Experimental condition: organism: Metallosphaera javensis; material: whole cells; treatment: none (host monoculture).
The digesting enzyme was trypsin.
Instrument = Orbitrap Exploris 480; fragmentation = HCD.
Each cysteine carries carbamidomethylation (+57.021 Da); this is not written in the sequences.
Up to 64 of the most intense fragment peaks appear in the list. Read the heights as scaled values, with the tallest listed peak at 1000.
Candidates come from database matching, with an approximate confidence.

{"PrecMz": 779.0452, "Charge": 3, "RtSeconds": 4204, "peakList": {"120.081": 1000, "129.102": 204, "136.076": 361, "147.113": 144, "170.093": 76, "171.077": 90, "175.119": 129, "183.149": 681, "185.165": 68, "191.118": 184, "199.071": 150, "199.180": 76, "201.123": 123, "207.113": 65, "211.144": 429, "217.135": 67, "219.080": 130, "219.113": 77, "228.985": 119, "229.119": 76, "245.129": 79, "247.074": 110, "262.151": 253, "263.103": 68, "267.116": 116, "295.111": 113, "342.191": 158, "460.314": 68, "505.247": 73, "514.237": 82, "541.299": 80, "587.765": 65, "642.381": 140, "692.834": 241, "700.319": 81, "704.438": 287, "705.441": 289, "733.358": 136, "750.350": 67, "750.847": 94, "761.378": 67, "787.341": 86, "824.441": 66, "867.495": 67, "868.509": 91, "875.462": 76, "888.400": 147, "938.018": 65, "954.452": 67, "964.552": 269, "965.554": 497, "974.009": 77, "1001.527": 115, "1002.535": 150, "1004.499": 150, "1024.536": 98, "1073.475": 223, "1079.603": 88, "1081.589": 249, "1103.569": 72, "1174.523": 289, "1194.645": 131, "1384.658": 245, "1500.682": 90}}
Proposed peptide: AFPIMYLDPITGQTSWHDSR - 99%
Modifications: none | Chemical formula: C106H155N27O31S | Bonds covered: 11 of 19 | Measured neutral mass: 2334.114 Da
Fragment ions: 120.081 is immonium F | 136.076 is immonium Y | 175.119 is y1 | 191.118 is a2 | 219.113 is b2 | 262.151 is y2 | 505.247 is internal PIMY | 514.237 is y4 | 587.765 is y10++ | 692.834 is y12++ | 700.319 is y5 | 733.358 is internal PIMYLD | 750.350 is y13++ | 750.847 is y13++ 13C | 787.341 is y6 | 888.400 is y7 | 1073.475 is y9 | 1174.523 is y10 | 1384.658 is y12